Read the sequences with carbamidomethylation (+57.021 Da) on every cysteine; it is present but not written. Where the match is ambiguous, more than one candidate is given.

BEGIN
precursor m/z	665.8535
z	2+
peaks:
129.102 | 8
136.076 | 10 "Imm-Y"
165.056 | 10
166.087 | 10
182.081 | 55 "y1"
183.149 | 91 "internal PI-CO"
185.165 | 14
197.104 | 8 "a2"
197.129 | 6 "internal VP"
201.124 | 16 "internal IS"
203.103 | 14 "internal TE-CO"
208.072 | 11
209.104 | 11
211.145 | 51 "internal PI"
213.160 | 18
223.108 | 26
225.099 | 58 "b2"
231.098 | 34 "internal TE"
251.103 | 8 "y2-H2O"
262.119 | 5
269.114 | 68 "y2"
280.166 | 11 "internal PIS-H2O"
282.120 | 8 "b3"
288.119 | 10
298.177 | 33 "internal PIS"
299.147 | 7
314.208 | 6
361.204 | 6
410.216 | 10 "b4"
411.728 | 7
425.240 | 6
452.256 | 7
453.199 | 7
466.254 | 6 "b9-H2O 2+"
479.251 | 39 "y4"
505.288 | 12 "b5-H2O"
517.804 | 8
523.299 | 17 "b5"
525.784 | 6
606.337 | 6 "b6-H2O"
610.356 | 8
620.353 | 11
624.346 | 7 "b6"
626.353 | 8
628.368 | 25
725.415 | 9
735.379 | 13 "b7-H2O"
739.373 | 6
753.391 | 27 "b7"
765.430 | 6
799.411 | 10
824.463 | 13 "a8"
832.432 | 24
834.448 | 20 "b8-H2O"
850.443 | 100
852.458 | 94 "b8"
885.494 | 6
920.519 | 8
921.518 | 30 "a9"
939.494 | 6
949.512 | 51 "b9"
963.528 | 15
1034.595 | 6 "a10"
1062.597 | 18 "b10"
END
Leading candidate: SHGKLTEVPISY
Certainty: 99%
Precursor error: -0.3 ppm
Protein match: Actin-interacting protein 1 (unc-78, Q11176)
Location: 438-449
Residues the ladder does not order: S1-H2

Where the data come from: The biological source of the sample is Caenorhabditis elegans. The sample: strain: syp-4::ha(ie29); gfp::cosa-1(meIs8); genotype: HA-tagged SYP-4, GFP-tagged COSA-1; material: meiotic nuclei from germline; time: young adult (48 hours after L1); medium: peptone-enriched nematode growth medium with E. coli OP50; treatment: bait: anti-HA antibody (SYP-4::HA); extract: anti-HA immunoprecipitation, in-gel digestion. Proteins were digested with chymotrypsin.